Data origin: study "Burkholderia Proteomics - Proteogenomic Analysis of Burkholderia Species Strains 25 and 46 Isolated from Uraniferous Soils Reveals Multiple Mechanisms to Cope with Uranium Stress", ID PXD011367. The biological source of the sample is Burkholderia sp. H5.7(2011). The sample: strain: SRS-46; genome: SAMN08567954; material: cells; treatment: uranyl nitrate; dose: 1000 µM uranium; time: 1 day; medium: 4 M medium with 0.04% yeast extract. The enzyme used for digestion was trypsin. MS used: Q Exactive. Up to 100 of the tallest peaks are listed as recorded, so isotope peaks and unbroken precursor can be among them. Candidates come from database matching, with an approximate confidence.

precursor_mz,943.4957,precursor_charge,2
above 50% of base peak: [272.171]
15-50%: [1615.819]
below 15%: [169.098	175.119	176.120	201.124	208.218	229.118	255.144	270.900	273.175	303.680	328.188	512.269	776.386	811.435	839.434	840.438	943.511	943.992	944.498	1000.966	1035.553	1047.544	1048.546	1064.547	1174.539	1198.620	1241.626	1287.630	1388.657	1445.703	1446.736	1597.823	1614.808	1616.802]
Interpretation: EVVIGFGHPVYTISDPR (very high)
Formula: C87H132N22O25
Theoretical neutral mass: 1884.9734 Da
Intensity explained: 77%
Bond coverage: 9 of 16
Measured neutral mass: 1884.977 Da
Ions assigned: 175.119 y1, 176.120 y1 isotope, 201.124 a2, 229.118 b2, 255.144 y2-NH3, 272.171 y2, 273.175 y2 isotope, 328.188 b3, 839.434 b8, 840.438 b8 isotope, 1035.553 b10, 1047.544 y9, 1048.546 y9 isotope, 1198.620 b11, 1241.626 y11, 1445.703 y13, 1614.808 b15, 1615.819 b15 isotope